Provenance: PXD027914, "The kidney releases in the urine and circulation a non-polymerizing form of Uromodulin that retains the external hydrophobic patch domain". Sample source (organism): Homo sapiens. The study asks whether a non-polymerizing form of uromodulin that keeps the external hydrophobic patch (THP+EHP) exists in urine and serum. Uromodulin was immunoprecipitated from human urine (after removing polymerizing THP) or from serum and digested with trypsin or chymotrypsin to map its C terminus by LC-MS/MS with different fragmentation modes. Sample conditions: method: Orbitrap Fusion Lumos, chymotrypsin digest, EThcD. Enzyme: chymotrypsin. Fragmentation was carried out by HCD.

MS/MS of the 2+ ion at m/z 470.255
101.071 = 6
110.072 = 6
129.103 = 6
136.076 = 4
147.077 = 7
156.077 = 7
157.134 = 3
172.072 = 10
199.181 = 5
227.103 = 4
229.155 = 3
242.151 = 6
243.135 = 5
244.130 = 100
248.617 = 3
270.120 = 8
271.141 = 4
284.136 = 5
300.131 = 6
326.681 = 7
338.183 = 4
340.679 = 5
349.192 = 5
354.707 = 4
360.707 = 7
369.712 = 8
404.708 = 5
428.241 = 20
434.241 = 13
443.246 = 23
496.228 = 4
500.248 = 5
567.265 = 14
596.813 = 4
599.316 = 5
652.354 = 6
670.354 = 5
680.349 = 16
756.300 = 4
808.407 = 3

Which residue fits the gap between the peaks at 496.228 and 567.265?
The separation is 71.037, consistent with alanine (A) at residue mass 71.037.

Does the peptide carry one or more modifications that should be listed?
Negative.

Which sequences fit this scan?
1. HRSDALQL: 95%

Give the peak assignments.
101.071 imm. Q, 110.072 imm. H, 242.151 y2-18, 243.135 y2-17, 248.617 b4^2+, 284.136 b5^2+, 340.679 b6^2+, 404.708 b7^2+, 496.228 b4, 567.265 b5, 652.354 a6, 680.349 b6, 808.407 b7

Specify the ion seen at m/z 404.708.
Ion: b7^2+. m/z: 404.708. Corresponds to the first 7 residues (HRSDALQ), charge 2+.

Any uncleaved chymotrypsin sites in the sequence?
Number missed: 1, directly after L6.